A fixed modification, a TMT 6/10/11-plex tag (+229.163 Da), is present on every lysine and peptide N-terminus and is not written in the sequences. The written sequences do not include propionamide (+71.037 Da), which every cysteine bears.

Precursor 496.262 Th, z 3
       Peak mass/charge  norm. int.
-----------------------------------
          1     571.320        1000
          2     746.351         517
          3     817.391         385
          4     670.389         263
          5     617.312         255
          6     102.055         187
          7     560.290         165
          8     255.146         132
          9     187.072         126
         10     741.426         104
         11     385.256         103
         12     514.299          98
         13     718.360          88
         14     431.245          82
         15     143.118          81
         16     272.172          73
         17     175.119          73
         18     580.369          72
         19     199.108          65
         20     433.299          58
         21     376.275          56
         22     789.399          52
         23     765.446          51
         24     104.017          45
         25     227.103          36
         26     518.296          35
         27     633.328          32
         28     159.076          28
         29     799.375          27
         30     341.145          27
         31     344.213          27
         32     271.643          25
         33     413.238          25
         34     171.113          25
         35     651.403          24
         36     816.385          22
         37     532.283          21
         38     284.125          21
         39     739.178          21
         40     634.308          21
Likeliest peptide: GGSQ[Deamidated]GEAVGELPR (prob. 99%)
Elemental formula: C59[13C]4H104N17[15N]O23 | Share of listed intensity explained: 86% | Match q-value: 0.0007 | Protein: 2',3'-cyclic-nucleotide 3'-phosphodiesterase (Cnp, P16330) | Residues: 356-368 | Taxon: Mus musculus | Stretches of unproven order: G1-G2
Peak identities:
m/z 175.119: y1
m/z 272.172: y2
m/z 385.256: y3
m/z 514.299: y4
m/z 571.320: y5
m/z 670.389: y6
m/z 741.426: y7
m/z 344.213: b2
m/z 431.245: b3
m/z 560.290: b4
m/z 617.312: b5
m/z 746.351: b6
m/z 817.391: b7
m/z 255.146: y2-NH3
m/z 413.238: b3-H2O
m/z 799.375: b7-H2O
m/z 718.360: a6
m/z 789.399: a7
m/z 143.118: int. AV-CO
m/z 159.076: int. Q[Deamidated]G-CO
m/z 171.113: int. AV
m/z 187.072: int. Q[Deamidated]G
m/z 102.055: Imm-E

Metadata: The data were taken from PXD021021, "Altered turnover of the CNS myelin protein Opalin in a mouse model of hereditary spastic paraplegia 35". Derived from Mus musculus. Proteolysis: trypsin. Recorded on LTQ Orbitrap Velos. These are deconvoluted peaks, so an ion of higher charge, the precursor included, can appear at its 1+ m/z.